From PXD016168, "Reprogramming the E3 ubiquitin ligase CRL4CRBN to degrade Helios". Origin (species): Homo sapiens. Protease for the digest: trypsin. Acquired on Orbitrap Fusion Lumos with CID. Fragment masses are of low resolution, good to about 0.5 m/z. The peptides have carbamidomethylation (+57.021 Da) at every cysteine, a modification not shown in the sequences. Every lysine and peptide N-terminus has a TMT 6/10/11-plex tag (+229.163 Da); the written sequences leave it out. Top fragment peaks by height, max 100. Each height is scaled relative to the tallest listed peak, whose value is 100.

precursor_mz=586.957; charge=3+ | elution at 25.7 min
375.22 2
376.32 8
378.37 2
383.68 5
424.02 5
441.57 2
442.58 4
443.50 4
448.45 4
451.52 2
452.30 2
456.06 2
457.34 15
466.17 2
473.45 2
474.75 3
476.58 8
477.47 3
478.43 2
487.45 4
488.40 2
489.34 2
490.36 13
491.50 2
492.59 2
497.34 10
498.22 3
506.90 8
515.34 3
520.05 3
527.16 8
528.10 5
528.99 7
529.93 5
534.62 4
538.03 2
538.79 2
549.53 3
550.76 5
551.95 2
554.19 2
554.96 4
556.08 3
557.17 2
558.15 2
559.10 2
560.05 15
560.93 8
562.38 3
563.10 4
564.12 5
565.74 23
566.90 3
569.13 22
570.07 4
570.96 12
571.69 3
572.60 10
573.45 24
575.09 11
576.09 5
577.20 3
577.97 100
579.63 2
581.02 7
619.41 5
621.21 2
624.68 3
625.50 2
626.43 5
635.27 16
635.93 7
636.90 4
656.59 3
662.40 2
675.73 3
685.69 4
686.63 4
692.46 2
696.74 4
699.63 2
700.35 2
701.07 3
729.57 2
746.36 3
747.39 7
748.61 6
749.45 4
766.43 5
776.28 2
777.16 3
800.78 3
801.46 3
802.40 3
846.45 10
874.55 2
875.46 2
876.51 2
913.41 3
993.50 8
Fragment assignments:
m/z 376.32: y_1
m/z 457.34: y_5++
m/z 490.36: y_2
m/z 491.50: y_2 iso1
m/z 497.34: b_7++
m/z 506.90: y_6++
m/z 570.96: b_8++
m/z 577.97: y_7-H2O++
m/z 619.41: y_3
m/z 635.27: b_9++
m/z 747.39: b_5
m/z 766.43: y_4
m/z 846.45: b_6
m/z 913.41: y_5
m/z 993.50: b_7
Rank 1: VNSGCVM(+15.99)M(+15.99)ENK (confidence 99%)
PTMs: oxidation on M7 and oxidation on M8; Theoretical neutral mass: 1757.8516 Da; Share of listed intensity explained: 38%; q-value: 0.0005; From protein: Microtubule-actin cross-linking factor 1, isoforms 1/2/3/4/5 (MACF1, Q9UPN3); Observed mass: 1757.849 Da; Order not fixed by the main ion series: V1-C5